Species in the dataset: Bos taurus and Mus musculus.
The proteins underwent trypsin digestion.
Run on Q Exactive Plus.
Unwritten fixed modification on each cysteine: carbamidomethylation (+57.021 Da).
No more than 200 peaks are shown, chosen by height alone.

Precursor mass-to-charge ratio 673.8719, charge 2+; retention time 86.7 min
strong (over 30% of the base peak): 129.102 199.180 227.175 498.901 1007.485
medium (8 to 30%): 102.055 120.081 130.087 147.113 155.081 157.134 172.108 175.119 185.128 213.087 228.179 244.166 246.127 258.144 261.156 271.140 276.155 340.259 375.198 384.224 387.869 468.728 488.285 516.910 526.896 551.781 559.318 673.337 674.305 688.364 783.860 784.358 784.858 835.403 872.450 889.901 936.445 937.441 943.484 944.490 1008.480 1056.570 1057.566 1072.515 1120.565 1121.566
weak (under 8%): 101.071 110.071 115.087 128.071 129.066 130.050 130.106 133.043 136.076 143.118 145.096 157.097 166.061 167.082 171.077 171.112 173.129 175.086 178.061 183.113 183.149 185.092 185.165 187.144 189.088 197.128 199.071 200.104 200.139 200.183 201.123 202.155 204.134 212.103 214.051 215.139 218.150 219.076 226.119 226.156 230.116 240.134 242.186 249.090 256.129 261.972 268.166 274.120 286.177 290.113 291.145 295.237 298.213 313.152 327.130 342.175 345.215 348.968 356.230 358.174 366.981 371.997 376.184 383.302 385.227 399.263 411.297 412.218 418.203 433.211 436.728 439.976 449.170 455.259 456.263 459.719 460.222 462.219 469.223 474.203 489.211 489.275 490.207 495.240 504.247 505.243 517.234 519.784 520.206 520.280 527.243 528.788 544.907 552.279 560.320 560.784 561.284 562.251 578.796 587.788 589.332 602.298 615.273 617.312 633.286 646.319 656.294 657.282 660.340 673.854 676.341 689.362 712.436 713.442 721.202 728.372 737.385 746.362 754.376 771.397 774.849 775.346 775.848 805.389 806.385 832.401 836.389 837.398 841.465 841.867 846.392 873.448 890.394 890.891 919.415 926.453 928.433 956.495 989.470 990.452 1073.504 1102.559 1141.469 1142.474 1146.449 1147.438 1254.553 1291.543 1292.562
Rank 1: LLLATM[Oxidation]EALNGGK (very strong, 99%)
Theoretical neutral mass: 1345.7275 Da | Share of listed intensity explained: 49% | Bond coverage: 11 of 12 | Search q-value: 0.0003 | Source protein: Aldehyde dehydrogenase 1A1 (Aldh1a1, P24549) | Location: 101-113 | Species: Mus musculus | Neutral mass: 1345.729 Da | Order not shown by the fragments: none
Annotation:
- 102.055: Imm-E
- 129.102: y1-H2O
- 130.087: y1-NH3
- 130.106: y1-H2O 13C
- 147.113: y1
- 199.180: a2
- 200.183: a2 13C
- 204.134: y2
- 227.175: b2
- 228.179: b2 13C
- 261.156: y3
- 268.166: int(LAT-H2O)
- 286.177: int(LAT)
- 298.213: int(LLA)
- 340.259: b3
- 342.175: int(LNGG)
- 358.174: y4-NH3
- 375.198: y4
- 383.302: a4
- 399.263: int(LLAT)
- 411.297: b4
- 418.203: y8++
- 433.211: int(LATM[Oxidation])
- 436.728: y9-CH4SO++
- 449.170: int(ATM[Oxidation]E)
- 459.719: y9-H2O++
- 460.222: y9-H2O++ 13C
- 468.728: y9++
- 488.285: y5
- 495.240: y10-H2O++
- 504.247: y10++
- 528.788: y11-CH4SO++
- 551.781: y11-H2O++
- 552.279: y11-H2O++ 13C
- 559.318: y6
- 560.320: y6 13C
- 560.784: y11++
- 561.284: y11++ 13C
- 688.364: y7
- 689.362: y7 13C
- 771.397: y8-CH4SO
- 835.403: y8
- 872.450: y9-CH4SO
- 873.448: y9-CH4SO 13C
- 919.415: y9-NH3
- 936.445: y9
- 937.441: y9 13C
- 943.484: y10-CH4SO
- 944.490: y10-CH4SO 13C
- 989.470: y10-H2O
- 990.452: y10-NH3
- 1007.485: y10
- 1008.480: y10 13C
- 1056.570: y11-CH4SO
- 1057.566: y11-CH4SO 13C
- 1102.559: y11-H2O
- 1120.565: y11
- 1121.566: y11 13C